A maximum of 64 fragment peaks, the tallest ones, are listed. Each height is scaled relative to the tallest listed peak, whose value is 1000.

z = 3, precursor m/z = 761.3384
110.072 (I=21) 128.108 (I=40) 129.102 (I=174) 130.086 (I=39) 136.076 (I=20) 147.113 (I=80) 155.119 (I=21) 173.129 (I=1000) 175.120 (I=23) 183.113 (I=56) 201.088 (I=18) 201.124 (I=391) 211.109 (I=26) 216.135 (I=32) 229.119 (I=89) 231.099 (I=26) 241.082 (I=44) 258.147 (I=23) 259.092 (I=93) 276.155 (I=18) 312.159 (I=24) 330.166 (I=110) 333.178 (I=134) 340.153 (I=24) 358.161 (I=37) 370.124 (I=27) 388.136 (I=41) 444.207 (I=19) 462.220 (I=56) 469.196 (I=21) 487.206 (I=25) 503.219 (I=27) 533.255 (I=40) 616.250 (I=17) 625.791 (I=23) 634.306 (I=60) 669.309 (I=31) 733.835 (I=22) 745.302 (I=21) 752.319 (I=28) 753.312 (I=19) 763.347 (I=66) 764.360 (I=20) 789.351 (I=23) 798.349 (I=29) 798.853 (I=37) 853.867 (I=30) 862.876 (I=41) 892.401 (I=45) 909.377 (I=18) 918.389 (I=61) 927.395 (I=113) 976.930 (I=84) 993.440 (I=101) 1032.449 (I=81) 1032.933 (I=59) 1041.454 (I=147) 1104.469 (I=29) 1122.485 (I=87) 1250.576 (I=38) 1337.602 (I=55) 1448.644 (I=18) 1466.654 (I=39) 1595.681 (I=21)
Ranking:
1. TVEVEEEESKETEETAEGEK (0.99)
Elemental formula: C92H148N22O45; Precursor error: -1.5 ppm; Matched intensity: 93%; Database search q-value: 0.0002; Protein's organism: Triticum aestivum
Fragment annotation:
110.072 (I=21)(n/a) 128.108 (I=40)(n/a) 129.102 (I=174)(y1-H2O) 130.086 (I=39)(y1-NH3) 136.076 (I=20)(n/a) 147.113 (I=80)(y1) 155.119 (I=21)(n/a) 173.129 (I=1000)(a2) 175.120 (I=23)(n/a) 183.113 (I=56)(b2-H2O) 201.088 (I=18)(internal AE) 201.124 (I=391)(b2) 211.109 (I=26)(internal VE-H2O) 216.135 (I=32)(internal SK) 229.119 (I=89)(internal VE) 231.099 (I=26)(internal ET) 241.082 (I=44)(internal EE-H2O) 258.147 (I=23)(y2-H2O) 259.092 (I=93)(internal EE) 276.155 (I=18)(y2) 312.159 (I=24)(b3-H2O) 330.166 (I=110)(b3) 333.178 (I=134)(y3) 340.153 (I=24)(internal EVE-H2O) 358.161 (I=37)(internal EVE) 370.124 (I=27)(internal EEE-H2O) 388.136 (I=41)(internal EEE) 444.207 (I=19)(y4-H2O) 462.220 (I=56)(y4) 469.196 (I=21)(n/a) 487.206 (I=25)(internal EVEE) 503.219 (I=27)(n/a) 533.255 (I=40)(y5) 616.250 (I=17)(n/a) 625.791 (I=23)(y11(2+)) 634.306 (I=60)(y6) 669.309 (I=31)(y12(2+)) 733.835 (I=22)(y13(2+)) 745.302 (I=21)(n/a) 752.319 (I=28)(n/a) 753.312 (I=19)(n/a) 763.347 (I=66)(y7) 764.360 (I=20)(n/a) 789.351 (I=23)(y14-H2O(2+)) 798.349 (I=29)(y14(2+)) 798.853 (I=37)(y14(2+)+i) 853.867 (I=30)(y15-H2O(2+)) 862.876 (I=41)(y15(2+)) 892.401 (I=45)(y8) 909.377 (I=18)(n/a) 918.389 (I=61)(y16-H2O(2+)) 927.395 (I=113)(y16(2+)) 976.930 (I=84)(y17(2+)) 993.440 (I=101)(y9) 1032.449 (I=81)(b9) 1032.933 (I=59)(y18-NH3(2+)) 1041.454 (I=147)(y18(2+)) 1104.469 (I=29)(y10-H2O) 1122.485 (I=87)(y10) 1250.576 (I=38)(y11) 1337.602 (I=55)(y12) 1448.644 (I=18)(y13-H2O) 1466.654 (I=39)(y13) 1595.681 (I=21)(y14)

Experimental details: Species: Triticum aestivum. GFP-tagged wheat proteins TaRACK1B, TaSGT1 and TaHSP90 were transiently expressed in wheat protoplasts and immunoprecipitated to identify their co-purifying interacting proteins by LC-MS/MS. Each run holds the pull-down of one bait protein. Sample conditions: material: protoplasts; genotype: transient expression of TaSGT1-GFP; treatment: bait TaSGT1-GFP; time: 16 h after transfection; extract: immunoprecipitation eluate. The sample was digested using trypsin. The spectra were recorded with HCD fragmentation.